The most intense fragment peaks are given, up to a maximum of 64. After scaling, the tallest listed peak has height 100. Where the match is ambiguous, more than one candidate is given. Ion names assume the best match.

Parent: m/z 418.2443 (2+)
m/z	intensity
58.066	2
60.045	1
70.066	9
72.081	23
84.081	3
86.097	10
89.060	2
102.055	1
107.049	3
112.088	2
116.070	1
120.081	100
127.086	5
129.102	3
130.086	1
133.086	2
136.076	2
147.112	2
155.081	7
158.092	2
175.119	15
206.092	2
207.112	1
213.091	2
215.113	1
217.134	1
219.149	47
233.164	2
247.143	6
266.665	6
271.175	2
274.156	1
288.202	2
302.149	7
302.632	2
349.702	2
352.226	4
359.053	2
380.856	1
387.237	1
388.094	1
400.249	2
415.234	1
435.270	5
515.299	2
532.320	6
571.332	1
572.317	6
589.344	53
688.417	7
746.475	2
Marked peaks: 175.119 = y1, 288.202 = y2, 435.270 = y3, 532.320 = y4, 266.665 = y4²⁺, 589.344 = y5, 688.417 = y6, 247.143 = b2, 158.092 = y1-NH3, 271.175 = y2-NH3, 515.299 = y4-NH3, 572.317 = y5-NH3, 219.149 = a2, 127.086 = internal-GP-CO, 155.081 = internal-GP, 302.149 = internal-GPF, 415.234 = internal-GPFL, 70.066 = immonium P, 72.081 = immonium V, 86.097 = immonium L/I, 112.088 = immonium R-NH3, 120.081 = immonium F
Best candidate: FVGPFLR (confidence 0.99)
Modified residues: none; Elemental formula: C42H62N10O8; Calculated monoisotopic mass: 834.4752 Da; Share of listed intensity explained: 86%; Cleavages seen: 6 of 6; Taxon: Plasmodium falciparum; Neutral mass: 834.474 Da; Order taken from the database: none

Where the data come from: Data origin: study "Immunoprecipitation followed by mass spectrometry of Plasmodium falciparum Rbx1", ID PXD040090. The sample was prepared from Plasmodium falciparum 3D7. Interaction partners of the Plasmodium falciparum RING-box protein Rbx1 were identified by Myc-Trap immunoprecipitation from parasites episomally expressing myc-tagged PfRbx1. Wild type D10 parasites processed the same way served as the control, with three experiments each. Experimental condition: treatment: Myc-Trap immunoprecipitation; extract: anti-Myc immunoprecipitate eluate. Enzyme used for proteolysis: trypsin. MS instrument: Q Exactive HF | fragmentation: HCD.